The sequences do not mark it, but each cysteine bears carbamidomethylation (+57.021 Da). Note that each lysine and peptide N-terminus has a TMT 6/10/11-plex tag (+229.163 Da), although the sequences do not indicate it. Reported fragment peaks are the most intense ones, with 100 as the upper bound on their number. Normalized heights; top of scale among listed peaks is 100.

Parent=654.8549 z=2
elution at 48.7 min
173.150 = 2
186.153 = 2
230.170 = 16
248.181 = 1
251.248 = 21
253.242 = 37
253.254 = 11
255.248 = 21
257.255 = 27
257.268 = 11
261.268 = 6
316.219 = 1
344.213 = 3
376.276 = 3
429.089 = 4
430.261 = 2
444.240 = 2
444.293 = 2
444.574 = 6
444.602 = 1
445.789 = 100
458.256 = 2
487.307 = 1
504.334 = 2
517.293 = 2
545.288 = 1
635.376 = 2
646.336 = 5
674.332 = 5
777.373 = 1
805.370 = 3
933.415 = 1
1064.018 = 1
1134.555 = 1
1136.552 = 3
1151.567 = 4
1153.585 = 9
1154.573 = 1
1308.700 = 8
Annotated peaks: y1 376.276, y2 504.334, y3 635.376, b1 344.213, b2 458.256, b3 545.288, b4 674.332, b5 805.370, y2-NH3 487.307, a1 316.219, a2 430.261, a3 517.293, a5 777.373, parent-NH3(2+) 646.336, parent 1308.700, intact tag 230.170
Candidate: NNSEMQK, probable, 90%
Mods: only the fixed ones
Calculated monoisotopic mass: 1307.6909 Da
Error: +3.3 ppm
Intensity explained: 17%
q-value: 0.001
Order not fixed by the main ion series: none

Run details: Organism(s): Cyprinodon variegatus. Experimental condition: run type: fraction series; material: liver; sex: male; TMT mix: 5 ethinyl estradiol 100 ng/L pools and 5 solvent control (DMSO) pools; time: 7 days exposure. Protease: trypsin. Tandem mass spectra were obtained on LTQ Orbitrap Elite.